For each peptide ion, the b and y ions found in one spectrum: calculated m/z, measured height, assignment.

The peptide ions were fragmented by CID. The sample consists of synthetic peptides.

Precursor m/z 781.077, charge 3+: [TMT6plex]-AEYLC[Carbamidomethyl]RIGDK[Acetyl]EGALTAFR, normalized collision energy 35
	301.207 / 2 b1
	430.250 / 4 b2
	494.272 / 2 y4
	511.768 / 5 b6++
	575.299 / 1 y10++
	593.313 / 5 b3
	596.821 / 1 b8++
	607.356 / 1 y5
	654.334 / 100 b9++
	660.351 / 2 y12++
	678.393 / 3 y6
	706.397 / 5 b4
	735.415 / 10 y7
	738.402 / 1 y13++
	739.387 / 4 b10++
	803.908 / 10 b11++
	818.417 / 2 y14++
	832.419 / 2 b12++
	864.457 / 4 y8
	866.428 / 2 b5
	867.938 / 5 b13++
	874.959 / 1 y15++
	924.480 / 7 b14++
	956.491 / 12 y16++
	975.004 / 6 b15++
	1010.522 / 2 b16++
	1021.012 / 4 y17++
	1022.529 / 4 b6
	1034.563 / 42 y9
	1084.056 / 8 b17++
	1149.590 / 2 y10
	1206.611 / 3 y11
	1319.695 / 1 y12

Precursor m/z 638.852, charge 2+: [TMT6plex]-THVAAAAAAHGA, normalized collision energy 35
	249.127 / 2 y6++
	284.135 / 30 y3
	331.218 / 4 b1
	355.172 / 11 y4
	355.683 / 3 y9++
	390.732 / 14 b6++
	426.210 / 24 y5
	461.769 / 50 b8++
	468.277 / 8 b2
	473.746 / 4 y11++
	497.247 / 28 y6
	565.817 / 97 b10++
	567.345 / 31 b3
	568.284 / 24 y7
	594.328 / 100 b11++
	638.382 / 1 b4
	639.321 / 1 y8
	709.419 / 9 b5
	710.358 / 10 y9
	780.457 / 15 b6
	809.426 / 4 y10
	851.494 / 19 b7
	922.531 / 29 b8
	946.485 / 4 y11
	993.568 / 98 b9

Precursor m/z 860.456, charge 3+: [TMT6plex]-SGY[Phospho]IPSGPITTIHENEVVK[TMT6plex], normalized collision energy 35
	317.202 / 2 b1
	352.231 / 2 y4++
	374.224 / 2 b2
	376.276 / 34 y1
	473.774 / 4 y6++
	475.344 / 27 y2
	542.303 / 36 y7++
	574.413 / 26 y3
	598.845 / 8 y8++
	617.253 / 11 b3
	649.369 / 8 y9++
	699.893 / 21 y10++
	703.455 / 21 y4
	730.337 / 51 b4
	756.435 / 4 y11++
	804.962 / 23 y12++
	817.498 / 100 y5
	827.390 / 99 b5
	833.472 / 76 y13++
	876.988 / 2 y14++
	881.934 / 28 b14++
	914.422 / 14 b6
	925.515 / 30 y15++
	938.956 / 16 b15++
	946.541 / 45 y6
	971.444 / 24 b7
	982.057 / 5 y16++
	1003.477 / 29 b16++
	1053.011 / 16 b17++
	1068.496 / 2 b8
	1083.600 / 70 y7
	1102.546 / 31 b18++
	1103.572 / 12 y17++
	1132.082 / 9 y18++
	1181.581 / 19 b9
	1196.684 / 9 y8
	1282.628 / 1 b10
	1297.731 / 9 y9
	1398.779 / 6 y10
	1496.760 / 3 b12

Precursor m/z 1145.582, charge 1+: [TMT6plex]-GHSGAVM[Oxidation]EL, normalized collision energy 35
	424.251 / 23 b2
	511.283 / 19 b3
	568.304 / 15 b4
	639.341 / 48 b5
	722.339 / 2 y7
	738.410 / 100 b6
	859.398 / 18 y8
	885.445 / 31 b7
	1014.488 / 73 b8

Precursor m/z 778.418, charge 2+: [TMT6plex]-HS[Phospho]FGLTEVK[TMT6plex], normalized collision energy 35
	367.229 / 26 b1
	369.662 / 1 b4++
	376.276 / 38 y1
	475.344 / 29 y2
	476.728 / 6 b6++
	511.808 / 1 y7++
	534.227 / 6 b2
	590.784 / 2 b8++
	604.387 / 14 y3
	681.296 / 3 b3
	705.434 / 36 y4
	738.317 / 100 b4
	818.518 / 10 y5
	851.401 / 13 b5
	875.540 / 46 y6
	952.449 / 2 b6
	1022.608 / 74 y7
	1081.492 / 8 b7
	1180.560 / 16 b8
	1189.607 / 9 y8

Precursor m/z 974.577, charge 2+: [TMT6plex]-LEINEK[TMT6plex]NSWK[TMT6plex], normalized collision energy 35
	343.254 / 37 b1
	376.276 / 100 y1
	472.297 / 80 b2
	560.848 / 39 y5++
	562.355 / 35 y2
	585.381 / 33 b3
	593.366 / 7 b6++
	625.369 / 11 y6++
	649.387 / 41 y3
	650.387 / 20 b7++
	682.390 / 20 y7++
	693.903 / 9 b8++
	699.424 / 35 b4
	738.932 / 83 y8++
	763.430 / 52 y4
	786.943 / 39 b9++
	803.454 / 52 y9++
	828.466 / 80 b5
	1120.688 / 76 y5
	1185.724 / 35 b6
	1249.730 / 35 y6
	1299.767 / 50 b7
	1363.773 / 93 y7
	1386.799 / 37 b8
	1476.858 / 67 y8
	1572.879 / 80 b9
	1605.900 / 63 y9

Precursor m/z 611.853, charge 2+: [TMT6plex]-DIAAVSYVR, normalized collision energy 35
	175.119 / 7 y1
	274.187 / 6 y2
	345.197 / 100 b1
	347.698 / 2 y6++
	437.251 / 6 y3
	458.281 / 39 b2
	524.283 / 16 y4
	529.318 / 51 b3
	600.355 / 48 b4
	623.351 / 15 y5
	694.388 / 30 y6
	699.424 / 68 b5
	765.425 / 67 y7
	786.456 / 60 b6
	878.509 / 76 y8
	949.519 / 25 b7
	1048.588 / 34 b8